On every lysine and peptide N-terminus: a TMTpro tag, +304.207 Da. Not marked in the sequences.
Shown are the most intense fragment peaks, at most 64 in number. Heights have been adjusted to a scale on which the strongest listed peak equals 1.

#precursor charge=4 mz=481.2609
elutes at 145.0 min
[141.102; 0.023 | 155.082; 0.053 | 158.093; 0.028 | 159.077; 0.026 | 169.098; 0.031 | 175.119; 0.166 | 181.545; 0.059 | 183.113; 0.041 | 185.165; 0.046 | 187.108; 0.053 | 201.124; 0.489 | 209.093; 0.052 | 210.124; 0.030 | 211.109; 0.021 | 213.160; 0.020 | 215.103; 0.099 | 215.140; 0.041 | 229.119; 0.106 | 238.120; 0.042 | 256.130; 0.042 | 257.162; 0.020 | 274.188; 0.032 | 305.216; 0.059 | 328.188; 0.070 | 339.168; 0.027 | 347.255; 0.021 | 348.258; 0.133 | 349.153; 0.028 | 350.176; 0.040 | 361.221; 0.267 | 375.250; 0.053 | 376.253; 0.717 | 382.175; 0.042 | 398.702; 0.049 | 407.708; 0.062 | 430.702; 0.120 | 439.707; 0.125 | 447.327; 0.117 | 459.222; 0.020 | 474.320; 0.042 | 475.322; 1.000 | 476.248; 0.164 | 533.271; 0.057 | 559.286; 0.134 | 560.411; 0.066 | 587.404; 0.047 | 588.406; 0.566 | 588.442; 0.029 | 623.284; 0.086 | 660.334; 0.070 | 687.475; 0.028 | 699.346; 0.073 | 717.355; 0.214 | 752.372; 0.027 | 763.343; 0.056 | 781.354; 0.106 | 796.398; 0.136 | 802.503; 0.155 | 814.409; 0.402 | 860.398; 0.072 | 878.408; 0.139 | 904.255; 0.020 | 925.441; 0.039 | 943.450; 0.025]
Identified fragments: 175.119 = y1, 274.188 = y2, 361.221 = y3, 476.248 = y4, 623.284 = y5, 781.354 = y7, 878.408 = y8, 439.707 = y8 2+, 376.253 = b1, 475.322 = b2, 588.406 = b3, 687.475 = b4, 802.503 = b5, 158.093 = y1-NH3, 257.162 = y2-NH3, 459.222 = y4-NH3, 559.286 = y5-CH4SO, 660.334 = y6-CH4SO, 717.355 = y7-CH4SO, 763.343 = y7-H2O, 382.175 = y7-H2O 2+, 814.409 = y8-CH4SO, 860.398 = y8-H2O, 407.708 = y8-CH4SO 2+, 430.702 = y8-H2O 2+, 943.450 = y9-CH4SO, 348.258 = a1, 447.327 = a2, 560.411 = a3, 155.082 = internal PG, 159.077 = internal GT, 169.098 = internal SV-H2O, 185.165 = internal VL-CO, 187.108 = internal SV, 201.124 = internal DL-CO, 213.160 = internal VL, 215.103 = internal VD, 229.119 = internal DL, 238.120 = internal PGT-H2O, 256.130 = internal PGT, 328.188 = internal LVD, 305.216 = intact tag
Matches:
1) AVLVDLEPGTM(ox)DSVR: 0.99
Chemical formula: C76[13C]7H141N19[15N]2O28S
Calculated mass: 1921.0151 Da
Error: -0.3 ppm
Intensity explained: 87%
Bond coverage: 12 of 14
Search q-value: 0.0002
Neutral mass: 1921.014 Da
Residues whose order the peaks leave open: L6-E7, G9-T10

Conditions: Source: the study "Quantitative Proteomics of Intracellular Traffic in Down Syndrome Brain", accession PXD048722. Sampled organism(s): Mus musculus. Experimental condition: strain: Ts65Dn x B6C3F1 offspring; material: cerebral cortex synaptic fraction; extract: Triton-insoluble synaptic fraction. Digest: trypsin. Tandem mass spectra were obtained on Orbitrap Fusion.